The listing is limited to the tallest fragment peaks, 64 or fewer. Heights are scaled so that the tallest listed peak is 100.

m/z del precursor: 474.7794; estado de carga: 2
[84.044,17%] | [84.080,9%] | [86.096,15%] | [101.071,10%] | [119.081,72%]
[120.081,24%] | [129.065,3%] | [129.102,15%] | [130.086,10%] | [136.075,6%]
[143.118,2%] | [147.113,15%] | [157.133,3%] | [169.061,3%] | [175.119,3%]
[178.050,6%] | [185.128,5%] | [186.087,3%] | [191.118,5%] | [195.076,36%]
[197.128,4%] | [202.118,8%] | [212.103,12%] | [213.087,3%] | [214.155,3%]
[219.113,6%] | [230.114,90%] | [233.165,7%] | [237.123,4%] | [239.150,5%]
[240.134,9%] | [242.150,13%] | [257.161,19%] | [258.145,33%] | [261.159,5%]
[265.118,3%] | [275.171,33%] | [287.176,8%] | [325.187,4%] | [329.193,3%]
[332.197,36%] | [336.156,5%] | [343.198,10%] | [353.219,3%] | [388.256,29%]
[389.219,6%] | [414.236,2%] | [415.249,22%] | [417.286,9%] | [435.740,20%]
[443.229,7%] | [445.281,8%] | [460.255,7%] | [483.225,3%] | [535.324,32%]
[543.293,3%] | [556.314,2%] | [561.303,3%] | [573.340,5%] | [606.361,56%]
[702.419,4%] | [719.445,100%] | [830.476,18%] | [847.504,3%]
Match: TQLAFIQK (99%)
Modified residues: none
Theoretical neutral mass: 947.5440 Da
Explained intensity: 73%
Cleavages seen: 7 of 7
Order not shown by the fragments: none
Labelled peaks: {"719.45": "y6", "230.11": "b2", "606.36": "y5", "332.20": "int. LAF", "258.15": "y2-NH3", "275.17": "y2", "535.32": "y4", "388.26": "y3", "120.08": "imm. F", "257.16": "y2-H2O", "830.48": "y7-NH3", "84.04": "imm. Q-NH3", "86.10": "imm. L/I", "129.10": "y1-H2O", "147.11": "y1", "242.15": "int. QL", "212.10": "b2-H2O", "101.07": "imm. Q", "130.09": "y1-NH3", "343.20": "b3", "84.08": "imm. K-NH3", "445.28": "int. LAFI", "202.12": "a2", "233.17": "int. FI-CO", "460.26": "int. QLAF", "389.22": "int. FIQ", "219.11": "int. AF", "191.12": "int. AF-CO", "261.16": "int. FI", "185.13": "int. LA", "702.42": "y6-NH3", "325.19": "b3-H2O", "847.50": "y7", "214.16": "int. QL-CO", "157.13": "int. LA-CO", "213.09": "b2-NH3", "561.30": "b5", "543.29": "b5-H2O", "414.24": "b4"}

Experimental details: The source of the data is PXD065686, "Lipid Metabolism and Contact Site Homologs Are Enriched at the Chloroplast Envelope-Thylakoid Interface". Material from Lathyrus oleraceus was analysed. Recorded for this sample: material: chloroplast membrane fraction; extract: sucrose gradient membrane fraction, in-gel tryptic digest. Proteins were digested with trypsin. The mass spectrometer was Orbitrap Eclipse.